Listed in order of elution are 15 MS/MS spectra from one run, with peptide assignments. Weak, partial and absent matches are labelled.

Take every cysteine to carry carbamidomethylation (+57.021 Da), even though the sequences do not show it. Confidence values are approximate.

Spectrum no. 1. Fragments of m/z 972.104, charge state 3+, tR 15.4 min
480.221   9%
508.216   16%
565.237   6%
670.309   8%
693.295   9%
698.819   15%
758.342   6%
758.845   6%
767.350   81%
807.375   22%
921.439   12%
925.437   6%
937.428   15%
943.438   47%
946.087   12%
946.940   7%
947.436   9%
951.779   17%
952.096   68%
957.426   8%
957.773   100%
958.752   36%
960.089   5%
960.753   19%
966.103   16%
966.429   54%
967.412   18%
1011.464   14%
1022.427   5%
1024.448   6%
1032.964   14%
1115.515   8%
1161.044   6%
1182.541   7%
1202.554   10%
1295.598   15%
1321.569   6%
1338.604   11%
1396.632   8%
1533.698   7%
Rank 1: QGSHQEQSVDRSGHSGSHHSHTTSQ[Deamidated]GR at M+2
Reliability: 20%
Also possible: QGSHQEQSVDRSGHSGSHHSHTTSQGR at M+3 (10%); anything else (70%)
Deamidation and a 13C precursor both add about 1 Da.
Marked peaks, assuming the first: b14++ (767.35), y18++ (966.43), b13++ (698.82), y9 (1011.46), b13 (1396.63), y18-H2O++ (957.43), b12++ (670.31), b22++ (1182.54), b14 (1533.70), y14++ (758.85), b14-H2O++ (758.34)

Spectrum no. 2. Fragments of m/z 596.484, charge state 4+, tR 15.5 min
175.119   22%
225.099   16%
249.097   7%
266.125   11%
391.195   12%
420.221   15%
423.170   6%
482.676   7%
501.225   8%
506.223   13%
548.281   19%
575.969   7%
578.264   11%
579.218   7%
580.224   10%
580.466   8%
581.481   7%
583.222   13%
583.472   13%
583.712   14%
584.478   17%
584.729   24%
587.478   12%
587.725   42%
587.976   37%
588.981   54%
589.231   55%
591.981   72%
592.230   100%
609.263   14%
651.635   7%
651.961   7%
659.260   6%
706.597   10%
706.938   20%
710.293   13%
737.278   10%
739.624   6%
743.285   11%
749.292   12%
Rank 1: HQGSSVSQDSDSERHSDDSER plus a calcium ion in place of two protons (+37.947 Da), site not determined
Reliability: 40%
Also possible: anything else (60%)
Marked peaks: precursor-NH3++++ (592.23), precursor-H2O++++ (591.98), y1 (175.12), y19+++ iso1 (706.94), int(HS) (225.10), y10++ (609.26), b11++ (583.71), y4 (506.22), y12++ (710.29), y3 (391.20), y20+++ (749.29), b2 (266.13), b6-H2O (578.26), y19+++ (706.60), y8++ (501.23), b2-NH3 (249.10), b9++ (482.68), y7++ (423.17)

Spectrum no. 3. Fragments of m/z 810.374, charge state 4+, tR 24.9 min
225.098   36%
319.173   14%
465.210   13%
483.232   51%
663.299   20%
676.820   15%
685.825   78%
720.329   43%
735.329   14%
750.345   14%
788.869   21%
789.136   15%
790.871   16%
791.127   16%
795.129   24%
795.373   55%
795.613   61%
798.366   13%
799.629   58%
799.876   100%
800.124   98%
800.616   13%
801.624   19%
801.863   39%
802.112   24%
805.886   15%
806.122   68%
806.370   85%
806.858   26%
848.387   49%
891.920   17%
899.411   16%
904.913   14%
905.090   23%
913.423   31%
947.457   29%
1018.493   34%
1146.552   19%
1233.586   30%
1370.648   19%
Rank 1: HSGSRHHEASTHADISRHSQAVQGQSEGSR at M+2
Reliability: 90%
Also possible: nothing close
Modified residues: none; From protein: Filaggrin (FLG, P20930)
Marked peaks: y13++ (685.83), y8 (848.39), y7 (720.33), b2 (225.10), y10 (1018.49), y12 (1233.59), y9 (947.46), y13 (1370.65), y11 (1146.55), y13-H2O++ (676.82), y3 (319.17)

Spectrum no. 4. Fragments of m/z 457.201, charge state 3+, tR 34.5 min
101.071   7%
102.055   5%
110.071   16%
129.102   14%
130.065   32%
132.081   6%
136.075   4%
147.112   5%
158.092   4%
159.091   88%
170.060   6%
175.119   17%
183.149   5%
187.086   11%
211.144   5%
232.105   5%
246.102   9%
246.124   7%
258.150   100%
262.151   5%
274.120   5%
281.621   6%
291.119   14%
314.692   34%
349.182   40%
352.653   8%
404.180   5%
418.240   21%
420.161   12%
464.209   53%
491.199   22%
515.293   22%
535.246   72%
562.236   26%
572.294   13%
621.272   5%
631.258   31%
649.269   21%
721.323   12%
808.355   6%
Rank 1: HH[Oxidation]EAASWADSSR
Reliability: 40%
Also possible: H[Oxidation]HEAASWADSSR (35%); anything else (25%)
The site of the modification is ambiguous.
Marked peaks, assuming the first: W immonium (159.09), y5 (535.25), y4 (464.21), y3 (349.18), b6-H2O (631.26), b5 (562.24), b4 (491.20), b6 (649.27), y1 (175.12), H immonium (110.07), b2 (291.12), y6 (721.32), b3 (420.16), b4++ (246.10), y6-NH3++ (352.65), int(SW-CO) (246.12), b5++ (281.62), y7 (808.36), y2 (262.15), E immonium (102.06), int(SW) (274.12), a6 (621.27), y1-NH3 (158.09)

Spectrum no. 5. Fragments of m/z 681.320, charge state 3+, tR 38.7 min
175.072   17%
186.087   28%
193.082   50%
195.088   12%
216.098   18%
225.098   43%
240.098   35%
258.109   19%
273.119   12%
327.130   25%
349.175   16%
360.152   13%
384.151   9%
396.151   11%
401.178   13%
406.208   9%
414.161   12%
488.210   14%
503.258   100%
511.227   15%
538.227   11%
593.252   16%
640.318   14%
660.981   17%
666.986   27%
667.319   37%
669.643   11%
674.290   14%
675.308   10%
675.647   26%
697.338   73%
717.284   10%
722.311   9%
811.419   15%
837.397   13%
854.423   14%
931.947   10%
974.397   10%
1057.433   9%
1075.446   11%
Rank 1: HSASQYGQDTIR[Deamidated]GHPGSSR
Reliability: 90%
Also possible: nothing close
Modified residues: citrullination on R12; From protein: Filaggrin (FLG, P20930)
Marked peaks: y5 (503.26), y7 (697.34), b2 (225.10), int(GQ) (186.09), precursor-NH3+++ (675.65), int(SQ) (216.10), int(SS) (175.07), y7++ (349.18), b5 (511.23), y6 (640.32), b6 (674.29), y8 (854.42), y8-NH3 (837.40), int(GH) (195.09), b10 (1075.45), b10++ (538.23), b9 (974.40), b10-H2O (1057.43), y4 (406.21)

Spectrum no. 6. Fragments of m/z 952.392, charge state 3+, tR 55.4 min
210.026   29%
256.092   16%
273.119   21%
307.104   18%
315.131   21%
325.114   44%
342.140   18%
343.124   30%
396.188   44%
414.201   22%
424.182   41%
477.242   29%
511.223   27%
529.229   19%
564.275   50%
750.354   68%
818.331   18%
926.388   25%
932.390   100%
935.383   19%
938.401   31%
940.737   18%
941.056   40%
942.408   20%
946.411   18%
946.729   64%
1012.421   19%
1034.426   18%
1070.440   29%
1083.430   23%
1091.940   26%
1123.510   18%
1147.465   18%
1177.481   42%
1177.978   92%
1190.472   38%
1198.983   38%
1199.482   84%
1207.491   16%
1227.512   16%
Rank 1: QGSSVSQDSDSEGHSEDSER[Deamidated]WSGSASR
Reliability: 40%
Also possible: anything else (60%)
Marked peaks: y22++ iso1 (1199.48), y7 (750.35), precursor-NH3+++ (946.73), y6 (564.28), y22-NH3++ (1190.47), y22++ (1198.98), b4-NH3 (343.12), y5 (477.24), b3 (273.12), b6-NH3 (529.23), b4-H2O (342.14), y10 (1123.51), b3-NH3 (256.09)

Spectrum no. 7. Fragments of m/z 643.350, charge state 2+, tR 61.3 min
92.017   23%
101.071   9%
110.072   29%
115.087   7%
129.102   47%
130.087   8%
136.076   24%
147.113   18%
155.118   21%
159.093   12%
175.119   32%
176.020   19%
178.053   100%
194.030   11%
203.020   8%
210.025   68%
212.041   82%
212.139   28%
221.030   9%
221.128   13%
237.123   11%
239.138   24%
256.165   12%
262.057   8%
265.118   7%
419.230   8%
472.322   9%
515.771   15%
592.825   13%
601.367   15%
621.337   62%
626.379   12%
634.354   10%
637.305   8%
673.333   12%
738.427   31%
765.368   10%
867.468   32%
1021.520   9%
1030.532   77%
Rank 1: not identified

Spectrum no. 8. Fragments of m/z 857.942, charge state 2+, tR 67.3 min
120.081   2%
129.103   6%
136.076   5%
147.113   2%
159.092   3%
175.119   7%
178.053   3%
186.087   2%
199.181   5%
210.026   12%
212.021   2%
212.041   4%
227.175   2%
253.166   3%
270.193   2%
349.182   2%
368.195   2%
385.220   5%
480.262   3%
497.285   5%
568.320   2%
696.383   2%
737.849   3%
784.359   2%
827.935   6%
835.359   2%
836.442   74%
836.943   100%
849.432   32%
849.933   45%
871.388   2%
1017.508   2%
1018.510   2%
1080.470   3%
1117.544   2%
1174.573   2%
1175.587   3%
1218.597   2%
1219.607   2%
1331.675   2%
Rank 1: IRDWYQR[Deamidated]QAPGPAR
Reliability: 50%
Also possible: IRDWYQ[Deamidated]RQAPGPAR (25%); IRDWYQRQ[Deamidated]APGPAR (10%)
The site of the modification is ambiguous.
From protein: Keratin, type I cytoskeletal 17 (KRT17, Q04695)
Marked peaks, assuming the first: y8-NH3 (836.44), precursor-NH3++ iso1 (849.93), precursor-NH3++ (849.43), y1 (175.12), y5 (497.29), b3 (385.22), Y immonium (136.08), y5-NH3 (480.26), b2-NH3 (253.17), W immonium (159.09), b2 (270.19), y6 (568.32), b9 iso1 (1219.61), y7 (696.38), b9 (1218.60), b3-NH3 (368.20)

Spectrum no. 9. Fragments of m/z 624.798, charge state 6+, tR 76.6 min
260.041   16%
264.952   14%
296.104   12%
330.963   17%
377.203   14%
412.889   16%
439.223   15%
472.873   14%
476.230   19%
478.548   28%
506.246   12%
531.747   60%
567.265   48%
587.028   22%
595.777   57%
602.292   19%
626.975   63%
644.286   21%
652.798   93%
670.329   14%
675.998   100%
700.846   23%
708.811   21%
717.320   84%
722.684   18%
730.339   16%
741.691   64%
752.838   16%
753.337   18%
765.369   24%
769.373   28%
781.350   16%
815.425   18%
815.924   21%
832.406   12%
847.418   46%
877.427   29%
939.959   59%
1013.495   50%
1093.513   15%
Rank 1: FGQGAHHAAGQAGNEAGRFGQGVHHGLSEGWKETEK at M+1
Reliability: 75%
Also possible: FGQGAHHAAGQAGNEAGRFGQ[Deamidated]GVHHGLSEGWKETEK (15%)
Deamidation and a 13C precursor both add about 1 Da.
From protein: Suprabasin (SBSN, Q6UWP8)
Marked peaks, assuming the first: y18+++ (676.00), b14++ (652.80), b15++ (717.32), y17+++ (626.98), b11++ (531.75), y17++ (939.96), b13++ (595.78), y18++ (1013.50), b12++ (567.27), y15++ (847.42), b15+++ (478.55), y13++ (769.37), y12++ (700.85), b14-NH3++ (644.29), b15-NH3++ (708.81), b16++ iso1 (753.34), b17++ (781.35), b16++ (752.84), y7++ (439.22), y9 (1093.51), y3 (377.20), y4 (506.25)

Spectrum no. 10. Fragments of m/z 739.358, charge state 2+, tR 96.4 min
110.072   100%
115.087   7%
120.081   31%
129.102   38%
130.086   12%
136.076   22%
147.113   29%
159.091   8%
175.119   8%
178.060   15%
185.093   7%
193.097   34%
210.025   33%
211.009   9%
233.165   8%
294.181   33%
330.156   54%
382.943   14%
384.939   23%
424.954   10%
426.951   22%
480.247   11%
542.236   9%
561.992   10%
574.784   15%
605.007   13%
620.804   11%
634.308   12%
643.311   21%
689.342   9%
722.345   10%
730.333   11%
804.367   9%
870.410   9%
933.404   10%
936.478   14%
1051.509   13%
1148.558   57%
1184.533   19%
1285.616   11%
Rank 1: no confident match

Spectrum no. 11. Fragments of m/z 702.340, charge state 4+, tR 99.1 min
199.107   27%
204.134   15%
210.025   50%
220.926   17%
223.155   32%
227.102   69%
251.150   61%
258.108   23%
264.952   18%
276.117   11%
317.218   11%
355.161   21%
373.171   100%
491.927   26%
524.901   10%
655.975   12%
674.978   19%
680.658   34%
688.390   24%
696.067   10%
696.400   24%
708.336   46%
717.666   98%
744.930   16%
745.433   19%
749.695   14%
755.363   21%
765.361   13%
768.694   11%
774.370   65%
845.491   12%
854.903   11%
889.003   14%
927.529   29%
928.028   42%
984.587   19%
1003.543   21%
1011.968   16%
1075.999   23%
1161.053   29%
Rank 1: HLEQQEGQLEHLEHQEGQLGLPEQ
Reliability: 90%
Also possible: nothing close
Modified residues: none; From protein: Involucrin (IVL, P07476); Peptide ends: one end was not made by the enzyme
Marked peaks: y3 (373.17), b18+++ (717.67), int(PE) (227.10), b20+++ (774.37), b2 (251.15), a2 (223.16), b20++ (1161.05), int(PE-CO) (199.11), y2-H2O (258.11), b18++ (1076.00), y3-H2O (355.16), b19+++ (755.36), b17+++ (674.98), b17++ (1011.97), b6 (765.36), b16+++ (655.98), y2 (276.12), b14++ (854.90)

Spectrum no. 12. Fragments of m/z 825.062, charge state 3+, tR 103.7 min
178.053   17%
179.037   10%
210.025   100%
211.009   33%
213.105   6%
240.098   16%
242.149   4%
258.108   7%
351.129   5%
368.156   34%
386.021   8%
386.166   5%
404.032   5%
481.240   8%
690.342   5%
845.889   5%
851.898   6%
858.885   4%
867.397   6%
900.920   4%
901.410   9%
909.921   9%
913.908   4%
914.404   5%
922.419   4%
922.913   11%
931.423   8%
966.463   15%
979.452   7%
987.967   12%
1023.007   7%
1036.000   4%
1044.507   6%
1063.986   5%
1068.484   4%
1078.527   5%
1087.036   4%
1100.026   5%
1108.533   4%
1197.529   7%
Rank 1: EQQLLQEEEEELQ[Deamidated]REEREK
Reliability: 15%
Also possible: EQQLLQEEEEELQR[Deamidated]EEREK (10%); anything else (75%)
The site of the modification is ambiguous.
Marked peaks, assuming the first: b3-H2O (368.16), b2-H2O (240.10), y15++ (987.97), y14-NH3++ (922.91), y14++ (931.42), b4-H2O (481.24), y15-NH3++ (979.45), b2 (258.11), y16++ (1044.51), y13++ (867.40), y5 (690.34), y17-NH3++ (1100.03), b3 (386.17), y16-NH3++ (1036.00), y14-H2O++ (922.42), y17++ (1108.53), y13-NH3++ (858.89)

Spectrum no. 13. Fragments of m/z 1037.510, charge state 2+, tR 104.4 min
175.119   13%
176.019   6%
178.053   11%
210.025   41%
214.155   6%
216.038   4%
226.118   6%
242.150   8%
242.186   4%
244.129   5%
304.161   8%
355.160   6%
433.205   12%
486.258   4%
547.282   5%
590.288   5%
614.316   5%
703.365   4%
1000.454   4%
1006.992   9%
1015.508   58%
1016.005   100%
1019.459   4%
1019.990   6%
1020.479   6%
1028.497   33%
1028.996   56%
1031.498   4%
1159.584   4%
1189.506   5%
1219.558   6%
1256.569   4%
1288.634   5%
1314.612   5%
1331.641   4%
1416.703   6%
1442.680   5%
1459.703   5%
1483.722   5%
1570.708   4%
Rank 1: KDELQQEEEQ[Deamidated]LLREER at M+1
Reliability: 90%
Also possible: nothing close
Modified residues: deamidation on Q10; From protein: Trichohyalin (TCHH, Q07283)
Marked peaks: precursor-NH3++ iso1 (1029.00), precursor-NH3++ (1028.50), y1 (175.12), y3 (433.21), y2 (304.16), b3-H2O (355.16), b2-H2O (226.12), b2 (244.13), y11-NH3 (1442.68), y11 (1459.70), b5 (614.32), y10-NH3 (1314.61), y10 (1331.64), b8 (1000.45), b4 (486.26)

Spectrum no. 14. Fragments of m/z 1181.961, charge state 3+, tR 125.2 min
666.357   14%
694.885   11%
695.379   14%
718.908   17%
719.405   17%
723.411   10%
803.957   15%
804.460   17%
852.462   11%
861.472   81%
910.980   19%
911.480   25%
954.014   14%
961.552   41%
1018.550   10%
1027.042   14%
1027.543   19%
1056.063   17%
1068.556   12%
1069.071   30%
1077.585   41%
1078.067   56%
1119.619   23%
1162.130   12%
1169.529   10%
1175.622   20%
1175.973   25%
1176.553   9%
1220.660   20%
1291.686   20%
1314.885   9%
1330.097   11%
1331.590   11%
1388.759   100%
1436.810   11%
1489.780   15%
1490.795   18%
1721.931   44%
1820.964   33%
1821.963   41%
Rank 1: KKRPIHLSFDVDGLDPSFTPATGTPVVGGLTYR at M+2
Reliability: 90%
Also possible: nothing close
Modified residues: none; From protein: Arginase-1 (ARG1, P05089)
Marked peaks: y14 (1388.76), b15++ (861.47), b15 (1721.93), y9 (961.55), b19++ (1077.59), y18 iso1 (1821.96), y18 (1820.96), b19-NH3++ (1069.07), y18++ iso1 (911.48), y11 (1119.62), y13 (1291.69), precursor-NH3+++ (1175.62), y12 (1220.66), b18++ iso1 (1027.54), y18++ (910.98), y15 iso1 (1490.80), b12++ iso1 (719.41), b12++ (718.91), b14++ iso1 (804.46), b14++ (803.96), y15 (1489.78), b18++ (1027.04), y6 (666.36), b19-H2O++ (1068.56), y14++ (694.89), b12 (1436.81), b15-H2O++ (852.46), b18-NH3++ (1018.55)

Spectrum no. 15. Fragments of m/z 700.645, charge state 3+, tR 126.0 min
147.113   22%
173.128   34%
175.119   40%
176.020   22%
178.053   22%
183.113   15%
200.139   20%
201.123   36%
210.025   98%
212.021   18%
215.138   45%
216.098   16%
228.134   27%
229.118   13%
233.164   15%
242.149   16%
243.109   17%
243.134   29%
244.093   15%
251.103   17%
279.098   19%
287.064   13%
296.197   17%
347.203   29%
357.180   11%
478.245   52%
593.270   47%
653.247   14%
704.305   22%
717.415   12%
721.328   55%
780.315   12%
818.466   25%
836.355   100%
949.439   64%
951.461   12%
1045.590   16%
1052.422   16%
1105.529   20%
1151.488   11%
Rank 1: LSLQDAVSQGVIDQDMATR and an iron(III) ion in place of three protons (+52.911 Da), position not fixed by the fragments
Reliability: 90%
Also possible: nothing close
From protein: Desmoplakin (DSP, P15924)
Marked peaks: y7 (836.36), y8 (949.44), y6 (721.33), y4 (478.25), y5 (593.27), y1 (175.12), b2 (201.12), a2 (173.13), y3 (347.20), y6-NH3 (704.31), y10 (1105.53), b3-H2O (296.20), int(SQ) (216.10), int(LQ) (242.15), b10 (1052.42), b2-H2O (183.11), int(DQ) (244.09), int(ID) (229.12), b7 (780.32), b11 (1151.49)

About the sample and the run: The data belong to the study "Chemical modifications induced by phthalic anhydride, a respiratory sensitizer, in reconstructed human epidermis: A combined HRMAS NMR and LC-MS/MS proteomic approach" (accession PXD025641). Sample from Homo sapiens. The study examines how the respiratory sensitizer phthalic anhydride chemically modifies proteins in a reconstructed human epidermis model. Epidermis samples topically exposed to 13C-labelled phthalic anhydride were analysed by shotgun proteomics to find haptenated residues, alongside a control sample. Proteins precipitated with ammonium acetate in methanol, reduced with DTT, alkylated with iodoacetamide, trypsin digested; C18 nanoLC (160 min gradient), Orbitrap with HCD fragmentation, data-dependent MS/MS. Experimental condition: material: reconstructed human epidermis. The proteins had been digested by trypsin. MS instrument: Q Exactive HF.